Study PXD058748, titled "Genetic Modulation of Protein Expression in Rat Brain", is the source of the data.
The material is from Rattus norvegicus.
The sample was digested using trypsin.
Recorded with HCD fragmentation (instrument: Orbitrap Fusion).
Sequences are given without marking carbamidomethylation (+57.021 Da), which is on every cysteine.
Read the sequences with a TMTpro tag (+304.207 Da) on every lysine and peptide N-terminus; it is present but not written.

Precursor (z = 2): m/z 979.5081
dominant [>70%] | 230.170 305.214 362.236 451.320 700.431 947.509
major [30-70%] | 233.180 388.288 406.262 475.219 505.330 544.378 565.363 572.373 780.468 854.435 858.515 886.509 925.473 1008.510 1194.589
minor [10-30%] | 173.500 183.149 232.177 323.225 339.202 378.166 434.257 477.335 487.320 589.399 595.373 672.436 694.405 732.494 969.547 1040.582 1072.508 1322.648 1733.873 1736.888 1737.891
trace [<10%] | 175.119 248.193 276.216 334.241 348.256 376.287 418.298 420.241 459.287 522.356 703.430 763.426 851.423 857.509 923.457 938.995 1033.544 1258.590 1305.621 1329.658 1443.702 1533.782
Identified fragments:
cleaved tag: 305.214
a1: 334.241
PIQ internal: 339.202
b1: 362.236
y1: 451.320
b2: 459.287
a3: 544.378
y2: 565.363
b3: 572.373
a4: 672.436
y3: 694.405
b4: 700.431
y4: 854.435
a5: 858.515
b5: 886.509
y5: 925.473
p-CH4SO(2+): 947.509
b6-CH4SO: 969.547
y6-CH4SO: 1008.510
b6: 1033.544
b7-CH4SO: 1040.582
y6: 1072.508
y7-CH4SO: 1194.589
y7: 1258.590
y8-CH4SO: 1322.648
b9-CH4SO: 1329.658
b10-CH4SO: 1443.702
First choice: GPIQWM[Oxidation]ACENK
Certainty: 0.99
Competing matches: none
Mods: oxidation on M6; Elemental formula: C73[13C]14H138N18[15N]4O24S2; Explained intensity: 61%; Cleavages seen: 10 of 10; From protein: Voltage-dependent calcium channel subunit alpha-2/delta-1 (Cacna2d1, P54290); Protein positions: 396-406